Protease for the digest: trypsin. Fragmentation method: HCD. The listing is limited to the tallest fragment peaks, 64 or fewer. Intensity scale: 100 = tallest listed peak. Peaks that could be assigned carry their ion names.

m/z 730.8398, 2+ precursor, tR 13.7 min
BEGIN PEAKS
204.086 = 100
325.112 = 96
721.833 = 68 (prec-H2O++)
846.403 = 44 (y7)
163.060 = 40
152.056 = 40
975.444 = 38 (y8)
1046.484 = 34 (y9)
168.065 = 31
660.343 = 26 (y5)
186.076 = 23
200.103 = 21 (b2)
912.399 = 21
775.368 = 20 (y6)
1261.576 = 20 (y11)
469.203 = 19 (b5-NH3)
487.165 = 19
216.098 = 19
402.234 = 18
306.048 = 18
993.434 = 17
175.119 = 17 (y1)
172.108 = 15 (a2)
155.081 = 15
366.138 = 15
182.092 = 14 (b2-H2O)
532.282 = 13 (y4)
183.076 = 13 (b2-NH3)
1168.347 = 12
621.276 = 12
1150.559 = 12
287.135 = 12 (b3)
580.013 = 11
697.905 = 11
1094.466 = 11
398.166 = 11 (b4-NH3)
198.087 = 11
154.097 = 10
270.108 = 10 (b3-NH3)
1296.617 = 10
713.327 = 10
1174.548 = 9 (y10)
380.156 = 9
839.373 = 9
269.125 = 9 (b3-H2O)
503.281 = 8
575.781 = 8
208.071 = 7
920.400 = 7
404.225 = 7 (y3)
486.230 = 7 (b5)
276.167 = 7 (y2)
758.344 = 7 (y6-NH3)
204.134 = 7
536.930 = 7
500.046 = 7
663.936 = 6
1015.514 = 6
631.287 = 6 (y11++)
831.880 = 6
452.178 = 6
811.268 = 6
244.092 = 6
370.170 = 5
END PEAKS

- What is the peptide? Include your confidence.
  QASQAEADQQQTR
Estimated probability: 0.99
Competing matches: n/a